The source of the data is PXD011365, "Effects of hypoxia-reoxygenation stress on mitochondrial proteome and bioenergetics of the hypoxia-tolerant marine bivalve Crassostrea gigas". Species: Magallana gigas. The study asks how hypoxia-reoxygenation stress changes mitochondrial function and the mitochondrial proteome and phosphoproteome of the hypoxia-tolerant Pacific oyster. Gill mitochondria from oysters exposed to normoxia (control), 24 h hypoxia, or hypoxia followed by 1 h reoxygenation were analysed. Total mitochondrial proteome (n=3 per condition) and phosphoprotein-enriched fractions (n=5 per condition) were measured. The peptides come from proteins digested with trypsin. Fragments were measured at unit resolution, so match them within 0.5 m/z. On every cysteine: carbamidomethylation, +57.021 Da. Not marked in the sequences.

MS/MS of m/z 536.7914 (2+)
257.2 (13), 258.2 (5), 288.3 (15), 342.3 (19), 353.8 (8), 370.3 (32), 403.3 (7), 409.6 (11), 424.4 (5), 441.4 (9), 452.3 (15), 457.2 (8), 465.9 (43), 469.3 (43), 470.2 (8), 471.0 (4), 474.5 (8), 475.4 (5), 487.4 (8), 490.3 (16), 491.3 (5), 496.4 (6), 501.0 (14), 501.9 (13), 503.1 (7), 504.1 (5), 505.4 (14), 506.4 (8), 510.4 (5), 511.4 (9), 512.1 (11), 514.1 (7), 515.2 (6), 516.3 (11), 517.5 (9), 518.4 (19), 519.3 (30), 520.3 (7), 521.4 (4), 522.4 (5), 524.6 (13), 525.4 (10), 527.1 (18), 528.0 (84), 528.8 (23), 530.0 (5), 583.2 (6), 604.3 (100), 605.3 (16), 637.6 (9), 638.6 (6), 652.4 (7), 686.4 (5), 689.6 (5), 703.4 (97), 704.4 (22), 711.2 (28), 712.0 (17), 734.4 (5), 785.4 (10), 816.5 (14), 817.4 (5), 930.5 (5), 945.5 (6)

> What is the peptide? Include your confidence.
AANLVNSDLR
Probability correct: 99%

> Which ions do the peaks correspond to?
y2 (288.3); y3 (403.3); y4 (490.3); y5 (604.3); y6 (703.4); y7 (816.5); y8 (930.5); y8(2+) (465.9); b3 (257.2); b4 (370.3); b5 (469.3); b8 (785.4); y6-NH3 (686.4); b5-NH3 (452.3); b7-H2O (652.4); a4 (342.3); p-H2O(2+) (528.0); b5+i (470.2); y4+i (491.3); y5+i (605.3); y6+i (704.4); y7+i (817.4)

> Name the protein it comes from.
BPL/LPL catalytic domain-containing protein (A0A8W8IR56), residues 202 to 211; it is shared, with other genes numbering 1.

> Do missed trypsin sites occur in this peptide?
No.

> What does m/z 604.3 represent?
m/z 604.3 represents y5, namely the last 5 residues (NSDLR), charge 1+.